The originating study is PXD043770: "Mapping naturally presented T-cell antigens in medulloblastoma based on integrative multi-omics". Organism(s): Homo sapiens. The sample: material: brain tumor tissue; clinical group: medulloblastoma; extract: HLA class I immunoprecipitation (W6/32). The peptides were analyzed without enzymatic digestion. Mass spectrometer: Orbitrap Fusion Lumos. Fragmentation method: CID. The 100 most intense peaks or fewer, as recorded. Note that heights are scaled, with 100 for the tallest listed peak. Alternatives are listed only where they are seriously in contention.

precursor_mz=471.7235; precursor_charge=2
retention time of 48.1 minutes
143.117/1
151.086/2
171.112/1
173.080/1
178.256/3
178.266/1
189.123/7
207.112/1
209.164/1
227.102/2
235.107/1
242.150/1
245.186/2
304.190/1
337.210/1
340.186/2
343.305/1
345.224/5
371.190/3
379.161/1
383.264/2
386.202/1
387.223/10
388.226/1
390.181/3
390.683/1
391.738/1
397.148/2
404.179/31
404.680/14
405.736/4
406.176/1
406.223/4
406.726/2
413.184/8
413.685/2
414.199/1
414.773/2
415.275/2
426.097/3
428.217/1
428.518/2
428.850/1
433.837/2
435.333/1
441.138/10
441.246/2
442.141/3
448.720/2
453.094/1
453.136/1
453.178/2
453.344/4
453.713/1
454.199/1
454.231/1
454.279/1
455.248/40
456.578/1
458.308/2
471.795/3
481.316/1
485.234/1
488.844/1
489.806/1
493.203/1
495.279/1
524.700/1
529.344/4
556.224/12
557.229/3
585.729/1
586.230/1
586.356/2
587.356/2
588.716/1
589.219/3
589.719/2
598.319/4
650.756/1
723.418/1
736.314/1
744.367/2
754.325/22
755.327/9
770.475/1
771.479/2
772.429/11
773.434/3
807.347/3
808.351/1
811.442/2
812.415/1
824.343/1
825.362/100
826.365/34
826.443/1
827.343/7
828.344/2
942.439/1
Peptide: LPDDDPTAV (90%)
Elemental formula: C40H63N9O17; Calculated mass: 941.4342 Da; Cleavages seen: 3 of 8; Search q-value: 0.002; Protein's organism: Homo sapiens; Measured neutral mass: 941.432 Da; Order not fixed by the main ion series: L1-D5, P6-T7
Fragment matches:
189.123 y2
387.223 y4
556.224 b5
754.325 b7
825.362 b8
171.112 y2-18
736.314 b7-18
807.347 b8-18
942.439 parent
388.226 y4 13C
557.229 b5 13C
755.327 b7 13C
808.351 b8-18 13C
826.365 b8 13C